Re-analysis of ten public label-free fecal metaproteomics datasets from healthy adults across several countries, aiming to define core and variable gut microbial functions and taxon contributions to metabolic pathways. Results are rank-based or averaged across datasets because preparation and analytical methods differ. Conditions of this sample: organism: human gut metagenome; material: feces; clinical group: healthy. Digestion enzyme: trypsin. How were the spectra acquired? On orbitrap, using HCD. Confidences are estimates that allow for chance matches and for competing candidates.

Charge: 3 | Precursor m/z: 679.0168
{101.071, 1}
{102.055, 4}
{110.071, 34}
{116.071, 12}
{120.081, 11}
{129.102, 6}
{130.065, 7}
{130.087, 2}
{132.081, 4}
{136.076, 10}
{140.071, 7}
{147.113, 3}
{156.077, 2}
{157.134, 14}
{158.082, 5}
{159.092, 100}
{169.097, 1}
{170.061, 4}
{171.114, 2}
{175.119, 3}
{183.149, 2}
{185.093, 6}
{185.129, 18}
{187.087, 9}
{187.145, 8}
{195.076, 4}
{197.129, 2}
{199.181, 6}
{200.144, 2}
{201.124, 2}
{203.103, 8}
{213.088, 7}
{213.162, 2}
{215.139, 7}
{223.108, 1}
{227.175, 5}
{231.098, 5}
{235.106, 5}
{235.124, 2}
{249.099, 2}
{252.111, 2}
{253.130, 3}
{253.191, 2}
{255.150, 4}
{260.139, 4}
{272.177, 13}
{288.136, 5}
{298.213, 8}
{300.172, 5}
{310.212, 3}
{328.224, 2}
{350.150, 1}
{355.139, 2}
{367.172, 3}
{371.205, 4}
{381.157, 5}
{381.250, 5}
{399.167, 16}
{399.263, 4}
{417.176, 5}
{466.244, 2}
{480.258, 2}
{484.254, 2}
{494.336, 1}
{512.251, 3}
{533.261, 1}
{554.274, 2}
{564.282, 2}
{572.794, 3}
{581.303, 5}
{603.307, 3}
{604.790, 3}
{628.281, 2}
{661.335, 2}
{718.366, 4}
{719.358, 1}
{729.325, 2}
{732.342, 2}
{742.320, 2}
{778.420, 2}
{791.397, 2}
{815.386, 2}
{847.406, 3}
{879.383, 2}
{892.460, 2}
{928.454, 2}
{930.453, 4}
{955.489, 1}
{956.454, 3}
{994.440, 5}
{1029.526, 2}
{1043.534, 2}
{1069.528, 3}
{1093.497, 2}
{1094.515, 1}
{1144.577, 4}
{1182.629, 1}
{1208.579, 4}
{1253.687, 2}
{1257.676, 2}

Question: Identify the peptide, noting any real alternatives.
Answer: ETWLALLTIM[Oxidation]EHTLNHP
Confidence: 0.99

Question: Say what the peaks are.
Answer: 102.055 is a1, 110.071 is Imm-H, 116.071 is y1, 157.134 is internal LA-CO, 159.092 is Imm-W, 185.129 is internal LA, 187.145 is internal LT-CO, 197.129 is internal LT-H2O, 199.181 is internal LL-CO, 203.103 is a2, 213.088 is b2-H2O, 215.139 is internal LT, 227.175 is internal LL, 231.098 is b2, 252.111 is internal NH, 253.130 is y2, 260.139 is internal TW-CO, 272.177 is internal WL-CO, 288.136 is internal TW, 298.213 is internal LAL, 300.172 is internal WL, 310.212 is internal LLT-H2O, 328.224 is internal LLT, 350.150 is y3-NH3, 367.172 is y3, 399.167 is b3-H2O, 399.263 is internal ALLT, 417.176 is b3, 466.244 is internal HTLN, 480.258 is y4, 512.251 is b4-H2O, 554.274 is y9^2, 564.282 is y5-NH3, 572.794 is y10-CH4SO^2, 581.303 is y5, 604.790 is y10^2, 661.335 is y11^2, 718.366 is y6, 847.406 is y7, 994.440 is y8, 1043.534 is y9-CH4SO, 1144.577 is y10-CH4SO, 1208.579 is y10, 1253.687 is b11-CH4SO

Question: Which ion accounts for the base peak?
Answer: The ion at m/z 159.092 is Imm-W, corresponding to the immonium ion of tryptophan.

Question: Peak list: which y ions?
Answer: y1, y2, y3, y4, y5, y6, y7, y8, y9, y10 and y11.

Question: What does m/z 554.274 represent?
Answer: The peak at m/z 554.274 belongs to y9^2, i.e. the last 9 residues (IMEHTLNHP), charge 2+.

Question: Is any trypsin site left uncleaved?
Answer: None present.